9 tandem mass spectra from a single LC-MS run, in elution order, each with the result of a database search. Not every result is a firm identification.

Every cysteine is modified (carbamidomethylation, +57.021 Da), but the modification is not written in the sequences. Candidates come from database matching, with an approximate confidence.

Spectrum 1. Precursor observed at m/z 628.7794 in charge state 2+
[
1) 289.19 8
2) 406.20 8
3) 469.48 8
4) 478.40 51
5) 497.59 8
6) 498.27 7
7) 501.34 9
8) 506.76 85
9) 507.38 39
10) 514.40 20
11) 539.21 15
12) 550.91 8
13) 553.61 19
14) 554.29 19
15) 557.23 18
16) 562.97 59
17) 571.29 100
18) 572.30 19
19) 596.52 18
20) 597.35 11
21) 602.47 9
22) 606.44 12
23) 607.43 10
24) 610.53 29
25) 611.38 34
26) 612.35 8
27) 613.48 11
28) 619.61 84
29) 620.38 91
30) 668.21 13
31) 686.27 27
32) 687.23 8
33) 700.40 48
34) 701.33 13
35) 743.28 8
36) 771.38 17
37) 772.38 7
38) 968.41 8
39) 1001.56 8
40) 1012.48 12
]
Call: DEGPSAEGPQRN (confidence 0.99)
Modifications: none; Bonds covered: 8 of 11; Neutral mass: 1255.544 Da; Order not shown by the fragments: D1-E2, P4-S5, P9-Q10
Matched peaks: 571.29 -> y5 | 506.76 -> y10^2 | 619.61 -> prec-H2O^2 | 562.97 -> b11^2 | 478.40 -> y9^2 | 700.40 -> y6 | 686.27 -> b7 | 514.40 -> y4 | 572.30 -> y5 M+1 | 554.29 -> y5-NH3 | 557.23 -> b6 | 771.38 -> y7 | 539.21 -> b6-H2O | 668.21 -> b7-H2O | 701.33 -> y6 M+1 | 1012.48 -> y10 | 289.19 -> y2 | 968.41 -> b10 | 743.28 -> b8 | 687.23 -> b7 M+1 | 469.48 -> y9-H2O^2 | 772.38 -> y7 M+1

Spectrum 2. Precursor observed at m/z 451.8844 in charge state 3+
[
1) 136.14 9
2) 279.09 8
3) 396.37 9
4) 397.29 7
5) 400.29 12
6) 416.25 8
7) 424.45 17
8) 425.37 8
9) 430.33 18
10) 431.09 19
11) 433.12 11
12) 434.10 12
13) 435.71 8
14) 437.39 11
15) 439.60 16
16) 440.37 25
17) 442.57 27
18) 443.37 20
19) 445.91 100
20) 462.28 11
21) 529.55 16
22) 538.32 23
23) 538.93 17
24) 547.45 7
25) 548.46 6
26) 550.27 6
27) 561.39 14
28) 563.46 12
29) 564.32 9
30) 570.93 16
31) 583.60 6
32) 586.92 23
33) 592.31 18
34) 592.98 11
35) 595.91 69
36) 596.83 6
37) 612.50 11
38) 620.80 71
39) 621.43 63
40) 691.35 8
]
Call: YDM[Oxidation]HTEVTTLK (confidence 0.98)
Modifications: oxidation on M3; Bonds covered: 5 of 10; Neutral mass: 1352.631 Da; Order not shown by the fragments: M3-H4, T5-E6, T8-K11
Matched peaks: 445.91 -> prec-H2O^3 | 595.91 -> y10^2 | 538.32 -> y9^2 | 561.39 -> y5 | 462.28 -> y4 | 136.14 -> imm(Y) | 396.37 -> y7^2 | 279.09 -> b2

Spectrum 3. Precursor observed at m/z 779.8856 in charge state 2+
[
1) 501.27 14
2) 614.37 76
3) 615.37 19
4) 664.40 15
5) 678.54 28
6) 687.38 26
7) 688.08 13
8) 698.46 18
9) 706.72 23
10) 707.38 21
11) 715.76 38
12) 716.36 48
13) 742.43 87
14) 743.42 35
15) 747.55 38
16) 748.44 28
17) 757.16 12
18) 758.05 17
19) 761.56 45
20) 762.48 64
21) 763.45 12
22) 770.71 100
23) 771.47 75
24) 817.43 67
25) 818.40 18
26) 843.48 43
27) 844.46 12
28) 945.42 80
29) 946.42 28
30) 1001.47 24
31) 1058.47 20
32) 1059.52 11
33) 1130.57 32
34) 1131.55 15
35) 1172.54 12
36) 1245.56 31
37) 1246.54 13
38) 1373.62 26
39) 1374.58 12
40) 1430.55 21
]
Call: no reliable match
Neutral mass: 1557.757 Da

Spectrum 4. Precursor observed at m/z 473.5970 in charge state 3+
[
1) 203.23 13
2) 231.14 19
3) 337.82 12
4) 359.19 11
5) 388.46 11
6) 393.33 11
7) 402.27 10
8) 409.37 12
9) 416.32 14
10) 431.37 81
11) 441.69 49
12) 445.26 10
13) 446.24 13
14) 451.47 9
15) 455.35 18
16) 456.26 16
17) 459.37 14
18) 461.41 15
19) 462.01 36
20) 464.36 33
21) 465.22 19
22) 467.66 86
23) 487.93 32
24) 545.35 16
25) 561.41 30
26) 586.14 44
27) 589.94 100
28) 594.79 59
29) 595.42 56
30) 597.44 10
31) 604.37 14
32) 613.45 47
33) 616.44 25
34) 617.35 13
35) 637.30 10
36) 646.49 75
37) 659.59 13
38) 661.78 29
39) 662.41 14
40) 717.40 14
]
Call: TEEKTLTAEGLVK (confidence 0.99)
Modifications: none; Bonds covered: 6 of 12; Neutral mass: 1417.769 Da; Order not shown by the fragments: E3-L6, G10-K13
Matched peaks: 467.66 -> prec-H2O^3 | 594.79 -> y11^2 | 616.44 -> y6 | 231.14 -> b2 | 545.35 -> y5 | 416.32 -> y4 | 717.40 -> y7 | 659.59 -> y12^2 | 617.35 -> y6 M+1 | 393.33 -> b7-H2O^2 | 359.19 -> y7^2 or y3 | 402.27 -> b7^2

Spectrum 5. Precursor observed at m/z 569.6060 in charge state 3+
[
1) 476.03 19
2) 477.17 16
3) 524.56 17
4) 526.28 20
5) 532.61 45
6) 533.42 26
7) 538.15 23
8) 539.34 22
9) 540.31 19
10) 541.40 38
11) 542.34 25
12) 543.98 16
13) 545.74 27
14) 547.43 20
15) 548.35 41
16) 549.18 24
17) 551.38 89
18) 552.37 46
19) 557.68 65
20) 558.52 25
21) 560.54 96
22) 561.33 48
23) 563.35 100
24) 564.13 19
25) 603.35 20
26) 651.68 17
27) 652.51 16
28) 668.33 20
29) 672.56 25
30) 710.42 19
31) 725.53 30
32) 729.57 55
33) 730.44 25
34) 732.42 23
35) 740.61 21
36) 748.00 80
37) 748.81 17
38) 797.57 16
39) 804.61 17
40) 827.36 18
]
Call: no reliable match
Neutral mass: 1705.796 Da

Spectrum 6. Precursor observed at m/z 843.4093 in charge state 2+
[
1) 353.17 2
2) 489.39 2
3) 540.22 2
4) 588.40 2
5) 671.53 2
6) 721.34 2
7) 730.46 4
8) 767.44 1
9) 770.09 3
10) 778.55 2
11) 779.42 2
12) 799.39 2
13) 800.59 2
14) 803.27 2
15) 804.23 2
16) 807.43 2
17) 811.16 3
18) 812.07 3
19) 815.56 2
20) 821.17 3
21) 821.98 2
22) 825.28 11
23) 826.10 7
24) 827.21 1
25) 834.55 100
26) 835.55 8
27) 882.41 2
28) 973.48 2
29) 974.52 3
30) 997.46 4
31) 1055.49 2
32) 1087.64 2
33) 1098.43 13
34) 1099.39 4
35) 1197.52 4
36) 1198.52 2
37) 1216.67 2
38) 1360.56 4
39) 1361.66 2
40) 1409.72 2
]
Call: LLVYVTDDNLM[Dioxidation]SDR (confidence 0.85)
Modifications: dioxidation on M11; Bonds covered: 8 of 13; Neutral mass: 1684.804 Da; Order not shown by the fragments: N9-L10, M11-R14
Matched peaks: 834.55 -> prec-H2O^2 | 1098.43 -> y9 | 1197.52 -> y10 | 997.46 -> y8 | 1099.39 -> y9 M+1 | 730.46 -> y12^2 | 1360.56 -> y11 | 882.41 -> y7 | 588.40 -> b5 | 1198.52 -> y10 M+1 | 1361.66 -> y11 M+1 | 540.22 -> y4 | 767.44 -> y6

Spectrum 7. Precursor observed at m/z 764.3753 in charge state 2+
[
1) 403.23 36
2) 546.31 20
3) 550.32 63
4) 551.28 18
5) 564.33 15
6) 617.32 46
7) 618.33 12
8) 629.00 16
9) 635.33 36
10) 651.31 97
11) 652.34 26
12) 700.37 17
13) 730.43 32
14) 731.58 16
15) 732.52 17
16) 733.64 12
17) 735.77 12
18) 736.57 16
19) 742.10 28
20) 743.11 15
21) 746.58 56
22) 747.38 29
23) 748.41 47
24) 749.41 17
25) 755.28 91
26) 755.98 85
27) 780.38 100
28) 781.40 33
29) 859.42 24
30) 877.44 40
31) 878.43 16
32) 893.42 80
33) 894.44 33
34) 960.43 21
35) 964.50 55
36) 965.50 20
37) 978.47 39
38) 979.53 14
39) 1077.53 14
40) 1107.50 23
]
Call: SFSELALETRFNN (confidence 0.95)
Modifications: none; Bonds covered: 6 of 12; Neutral mass: 1526.736 Da; Order not shown by the fragments: S1-E4, R10-N13
Matched peaks: 780.38 -> y6 | 651.31 -> y5 | 755.28 -> prec-H2O^2 | 893.42 -> y7 | 550.32 -> y4 | 964.50 -> y8 | 748.41 -> b7 | 617.32 -> b6-H2O | 877.44 -> b8 | 978.47 -> b9 | 635.33 -> b6 | 894.44 -> y7 M+1 | 781.40 -> y6 M+1 | 730.43 -> b7-H2O | 652.34 -> y5 M+1 | 859.42 -> b8-H2O | 960.43 -> b9-H2O | 546.31 -> b5-H2O | 965.50 -> y8 M+1 | 551.28 -> y4 M+1 | 749.41 -> b7 M+1 | 731.58 -> b7-H2O M+1 | 878.43 -> b8 M+1 | 564.33 -> b5 | 1077.53 -> y9 | 979.53 -> b9 M+1 | 618.33 -> b6-H2O M+1

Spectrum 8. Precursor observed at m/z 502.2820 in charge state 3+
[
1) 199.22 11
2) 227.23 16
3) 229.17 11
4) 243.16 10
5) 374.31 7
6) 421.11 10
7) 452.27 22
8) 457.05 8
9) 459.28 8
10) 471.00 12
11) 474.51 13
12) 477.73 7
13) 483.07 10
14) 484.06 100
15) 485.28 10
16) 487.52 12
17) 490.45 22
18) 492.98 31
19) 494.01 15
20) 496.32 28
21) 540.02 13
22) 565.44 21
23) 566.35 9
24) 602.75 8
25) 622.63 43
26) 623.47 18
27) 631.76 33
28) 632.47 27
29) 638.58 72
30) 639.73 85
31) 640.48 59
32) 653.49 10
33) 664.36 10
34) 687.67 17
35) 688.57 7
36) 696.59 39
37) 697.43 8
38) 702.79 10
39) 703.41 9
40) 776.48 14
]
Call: IEDKILEVLSMSK (confidence 0.70)
Neutral mass: 1503.824 Da
Matched peaks: 696.59 -> y12^2 | 631.76 -> y11^2 | 496.32 -> prec-H2O^3 | 452.27 -> y4 | 565.44 -> y5 | 471.00 -> b8^2 | 421.11 -> b7^2 | 664.36 -> y6 | 243.16 -> b2 | 566.35 -> y5 M+1

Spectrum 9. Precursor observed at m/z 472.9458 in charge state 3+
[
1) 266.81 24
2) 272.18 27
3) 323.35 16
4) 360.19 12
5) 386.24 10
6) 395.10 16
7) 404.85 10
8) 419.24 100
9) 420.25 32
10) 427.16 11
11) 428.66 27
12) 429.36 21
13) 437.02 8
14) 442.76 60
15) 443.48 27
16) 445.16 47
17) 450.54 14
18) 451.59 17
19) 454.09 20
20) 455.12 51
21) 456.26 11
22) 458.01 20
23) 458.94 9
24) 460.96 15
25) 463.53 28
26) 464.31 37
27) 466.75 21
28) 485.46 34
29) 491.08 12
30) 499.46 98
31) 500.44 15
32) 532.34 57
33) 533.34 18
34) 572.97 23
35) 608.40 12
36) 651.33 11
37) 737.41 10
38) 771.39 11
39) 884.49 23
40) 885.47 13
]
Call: unassigned
Neutral mass: 1415.816 Da

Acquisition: Recorded for this sample: run type: standard; material: synthetic tryptic peptide pool. MS/MS on Orbitrap Fusion ETD, fragmentation by CID. Fragments were measured at unit resolution, so match them within 0.5 m/z. Sample: chemically synthesised peptides.